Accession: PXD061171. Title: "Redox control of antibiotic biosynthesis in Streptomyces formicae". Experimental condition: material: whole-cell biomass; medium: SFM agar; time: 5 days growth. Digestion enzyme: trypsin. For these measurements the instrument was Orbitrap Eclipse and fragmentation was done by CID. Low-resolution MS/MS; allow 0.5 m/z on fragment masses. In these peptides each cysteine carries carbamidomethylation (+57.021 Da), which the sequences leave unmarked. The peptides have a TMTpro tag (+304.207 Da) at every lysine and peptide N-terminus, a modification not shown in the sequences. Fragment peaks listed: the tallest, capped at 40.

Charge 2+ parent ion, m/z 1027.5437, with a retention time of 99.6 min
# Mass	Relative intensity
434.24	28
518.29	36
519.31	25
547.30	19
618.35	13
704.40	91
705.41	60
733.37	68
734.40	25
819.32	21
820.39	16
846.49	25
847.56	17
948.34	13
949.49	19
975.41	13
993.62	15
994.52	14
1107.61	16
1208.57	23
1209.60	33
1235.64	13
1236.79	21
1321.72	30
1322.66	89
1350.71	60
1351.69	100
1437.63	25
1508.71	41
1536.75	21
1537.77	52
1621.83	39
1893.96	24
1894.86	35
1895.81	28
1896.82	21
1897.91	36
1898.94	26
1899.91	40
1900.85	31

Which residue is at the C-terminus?
Arginine, symbol R.

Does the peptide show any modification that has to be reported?
No, none to report.

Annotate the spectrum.
y6: 704.40
b4: 733.37
b9: 1350.71
y4: 518.29
y11: 1321.72
b1: 434.24
b4 13C: 734.40
b5: 846.49
y10: 1208.57
b11: 1536.75
y7: 819.32
b2: 547.30
b5 13C: 847.56
b6: 993.62
b3: 618.35
b6-H2O: 975.41
y8: 948.34
b8: 1235.64

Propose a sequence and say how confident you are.
EIADIFLEDGEPVFR
Confidence in the match: secure

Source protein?
Shikimate kinase (aroK, A0A291Q472), residues 45 to 59.

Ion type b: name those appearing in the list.
b1, b2, b3, b4, b5, b6, b8, b9 and b11.

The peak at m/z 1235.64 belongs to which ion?
m/z 1235.64 = b8; the first 8 residues (EIADIFLE), charge 1+.

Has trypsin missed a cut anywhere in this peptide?
Zero missed sites.